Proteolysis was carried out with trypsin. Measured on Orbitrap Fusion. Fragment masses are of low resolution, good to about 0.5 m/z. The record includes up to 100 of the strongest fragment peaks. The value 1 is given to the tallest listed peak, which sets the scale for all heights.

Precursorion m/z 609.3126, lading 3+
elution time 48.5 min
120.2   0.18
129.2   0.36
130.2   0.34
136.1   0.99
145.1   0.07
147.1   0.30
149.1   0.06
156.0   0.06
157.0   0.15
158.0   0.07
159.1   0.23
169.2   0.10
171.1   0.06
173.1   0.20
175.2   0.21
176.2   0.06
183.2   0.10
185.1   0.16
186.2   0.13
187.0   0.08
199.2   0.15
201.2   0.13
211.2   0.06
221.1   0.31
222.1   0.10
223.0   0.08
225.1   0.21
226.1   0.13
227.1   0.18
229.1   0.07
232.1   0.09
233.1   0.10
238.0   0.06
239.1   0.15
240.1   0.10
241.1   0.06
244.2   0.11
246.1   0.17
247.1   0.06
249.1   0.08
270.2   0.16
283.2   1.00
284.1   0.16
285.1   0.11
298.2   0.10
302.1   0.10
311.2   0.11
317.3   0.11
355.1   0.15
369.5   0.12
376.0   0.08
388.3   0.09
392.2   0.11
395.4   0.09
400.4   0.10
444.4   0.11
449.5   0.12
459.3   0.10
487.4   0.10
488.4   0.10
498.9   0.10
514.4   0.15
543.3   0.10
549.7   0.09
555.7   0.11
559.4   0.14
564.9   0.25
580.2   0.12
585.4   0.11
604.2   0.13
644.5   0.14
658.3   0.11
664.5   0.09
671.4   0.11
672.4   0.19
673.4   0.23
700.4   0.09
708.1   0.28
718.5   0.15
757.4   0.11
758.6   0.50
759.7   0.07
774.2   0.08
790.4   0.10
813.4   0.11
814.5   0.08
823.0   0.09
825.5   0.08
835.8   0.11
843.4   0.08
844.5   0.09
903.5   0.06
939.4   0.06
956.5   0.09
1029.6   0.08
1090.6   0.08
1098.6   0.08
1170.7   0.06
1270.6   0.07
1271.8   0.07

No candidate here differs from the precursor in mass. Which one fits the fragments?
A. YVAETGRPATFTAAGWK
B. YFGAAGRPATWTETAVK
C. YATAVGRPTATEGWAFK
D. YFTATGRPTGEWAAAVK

Pick D, YFTATGRPTGEWAAAVK. Count the b and y ions that match: 3 for A, 6 for B, 4 for C and 12 for D.

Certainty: 0.99
Ion assignments:
147.1,y1
246.1,y2
317.3,y3
388.3,y4
459.3,y5
1029.6,y10
672.4,y13^2+
708.1,y14^2+
758.6,y15^2+
311.2,b2
129.2,y1-H2O
229.1,y2-NH3
757.4,y7-NH3
283.2,a2
120.2,Imm-F
136.1,Imm-Y
159.1,Imm-W